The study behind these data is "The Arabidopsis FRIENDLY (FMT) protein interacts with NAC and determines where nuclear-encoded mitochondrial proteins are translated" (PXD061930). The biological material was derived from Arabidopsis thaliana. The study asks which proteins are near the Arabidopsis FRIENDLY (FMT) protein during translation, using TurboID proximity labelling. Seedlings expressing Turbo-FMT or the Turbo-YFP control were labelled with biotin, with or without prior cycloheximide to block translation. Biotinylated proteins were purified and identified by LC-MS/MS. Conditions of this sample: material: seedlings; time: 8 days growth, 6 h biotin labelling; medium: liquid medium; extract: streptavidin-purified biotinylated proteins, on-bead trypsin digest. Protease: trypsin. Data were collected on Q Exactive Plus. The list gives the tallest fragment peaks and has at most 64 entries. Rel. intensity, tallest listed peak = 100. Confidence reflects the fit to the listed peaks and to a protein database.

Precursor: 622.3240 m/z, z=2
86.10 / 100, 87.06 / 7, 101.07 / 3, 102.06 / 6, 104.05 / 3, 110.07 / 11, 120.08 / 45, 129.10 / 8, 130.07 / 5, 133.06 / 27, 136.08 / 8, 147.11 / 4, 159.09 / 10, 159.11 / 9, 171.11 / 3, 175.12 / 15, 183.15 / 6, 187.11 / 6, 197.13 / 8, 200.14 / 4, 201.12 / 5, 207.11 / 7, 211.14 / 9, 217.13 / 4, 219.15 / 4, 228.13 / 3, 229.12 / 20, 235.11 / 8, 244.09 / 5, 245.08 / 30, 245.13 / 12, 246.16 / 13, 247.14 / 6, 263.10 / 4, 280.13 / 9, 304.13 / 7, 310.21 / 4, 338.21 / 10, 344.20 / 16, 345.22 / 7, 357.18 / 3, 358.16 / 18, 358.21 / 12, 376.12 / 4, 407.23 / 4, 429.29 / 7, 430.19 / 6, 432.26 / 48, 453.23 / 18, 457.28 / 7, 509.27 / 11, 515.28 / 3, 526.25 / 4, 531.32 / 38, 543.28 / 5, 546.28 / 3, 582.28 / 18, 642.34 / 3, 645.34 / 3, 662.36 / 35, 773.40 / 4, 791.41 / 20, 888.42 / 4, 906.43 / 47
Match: (pyro)-QIIDEMVSVAR
Certainty: very strong, 99%
Molecular formula: C53H90N14O18S
Monoisotopic mass: 1242.6278 Da
Precursor error: +4.5 ppm
Backbone bonds with an ion: 8 of 10
Peak labels: 175.12 y1, 246.16 y2, 345.22 y3, 432.26 y4, 531.32 y5, 662.36 y6, 791.41 y7, 906.43 y8, 338.21 b3, 453.23 b4, 582.28 b5, 645.34 y6-NH3, 773.40 y7-H2O, 888.42 y8-H2O, 207.11 b2-H2O, 197.13 a2, 310.21 a3, 159.11 internal VS-CO, 171.11 internal VA, 187.11 internal VS, 201.12 internal ID-CO, 229.12 internal ID, 245.08 internal DE, 358.16 internal IDE, 376.12 internal DEM, 86.10 imm. L/I, 101.07 imm. Q, 102.06 imm. E, 104.05 imm. M